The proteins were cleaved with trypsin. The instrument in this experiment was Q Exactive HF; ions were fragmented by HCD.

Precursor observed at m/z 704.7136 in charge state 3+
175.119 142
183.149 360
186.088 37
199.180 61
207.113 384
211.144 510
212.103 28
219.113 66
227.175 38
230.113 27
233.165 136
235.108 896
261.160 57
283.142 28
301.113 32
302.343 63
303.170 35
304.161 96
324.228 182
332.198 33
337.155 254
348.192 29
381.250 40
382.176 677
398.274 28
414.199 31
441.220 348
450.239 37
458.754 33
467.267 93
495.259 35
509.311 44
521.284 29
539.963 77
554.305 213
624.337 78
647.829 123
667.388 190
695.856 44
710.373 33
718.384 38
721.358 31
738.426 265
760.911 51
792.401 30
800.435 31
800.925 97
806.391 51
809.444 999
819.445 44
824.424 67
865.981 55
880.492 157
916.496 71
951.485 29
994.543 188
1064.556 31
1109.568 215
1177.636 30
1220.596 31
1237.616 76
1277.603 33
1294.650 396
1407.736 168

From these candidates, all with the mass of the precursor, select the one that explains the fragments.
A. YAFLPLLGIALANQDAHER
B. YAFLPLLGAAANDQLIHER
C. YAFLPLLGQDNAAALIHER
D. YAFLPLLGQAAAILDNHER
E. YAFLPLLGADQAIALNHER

Final answer: C, YAFLPLLGQDNAAALIHER.

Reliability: very strong
Peak identities: {"175.119": "y1+", "183.149": "internal LP-CO", "186.088": "internal GQ", "199.180": "internal LL-CO", "207.113": "a2+", "211.144": "internal LP", "219.113": "internal AF", "227.175": "internal LL", "233.165": "internal FL-CO", "235.108": "b2+", "261.160": "internal FL", "301.113": "internal GQD", "304.161": "y2+", "324.228": "internal LPL", "332.198": "internal AFL", "381.250": "internal PLLG", "382.176": "b3+", "414.199": "internal LGQD", "441.220": "y3+", "467.267": "a4+", "495.259": "b4+", "509.311": "internal PLLGQ", "554.305": "y4+", "624.337": "internal PLLGQD", "647.829": "y12++", "667.388": "y5+", "695.856": "y13-NH3++", "738.426": "y6+", "760.911": "y14++", "800.435": "y15-H2O++", "800.925": "y15-NH3++", "809.444": "y15++", "865.981": "y16++", "880.492": "y8+", "994.543": "y9+", "1109.568": "y10+", "1220.596": "y11-NH3+", "1294.650": "y12+", "1407.736": "y13+"}